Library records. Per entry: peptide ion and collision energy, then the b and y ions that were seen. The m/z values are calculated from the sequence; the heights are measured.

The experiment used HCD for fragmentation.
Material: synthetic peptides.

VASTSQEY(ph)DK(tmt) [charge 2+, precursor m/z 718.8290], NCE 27
171.113, 36 <b2>
258.145, 20 <b3>
359.193, 10 <b4>
376.276, 40 <y1>
446.225, 7 <b5>
491.303, 48 <y2>
496.220, 29 <y5(2+)>
539.736, 34 <y6(2+)>
574.283, 11 <b6>
590.260, 38 <y7(2+)>
633.776, 100 <y8(2+)>
669.295, 27 <y9(2+)>
703.326, 8 <b7>
734.332, 79 <y3>
863.375, 66 <y4>
991.434, 14 <y5>
1061.382, 9 <b9>
1078.466, 61 <y6>
1266.545, 8 <y8>

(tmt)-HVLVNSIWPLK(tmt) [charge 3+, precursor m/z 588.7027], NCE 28
293.710, 32 <y3(2+)>
339.729, 7 <b4(2+)>
376.276, 23 <y1>
386.750, 23 <y4(2+)>
396.750, 13 <b5(2+)>
440.266, 32 <b6(2+)>
466.298, 4 <b2>
489.360, 15 <y2>
579.382, 5 <b3>
586.413, 100 <y3>
589.848, 18 <b8(2+)>
678.450, 7 <b4>
772.492, 32 <y4>
792.493, 5 <b5>
879.525, 13 <b6>
992.609, 25 <b7>
1178.688, 6 <b8>

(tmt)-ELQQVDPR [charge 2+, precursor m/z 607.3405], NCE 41
175.119, 27 <y1>
272.172, 100 <y2>
359.213, 17 <b1>
472.297, 10 <b2>
600.355, 12 <b3>
728.414, 10 <b4>
827.482, 3 <b5>
942.509, 14 <b6>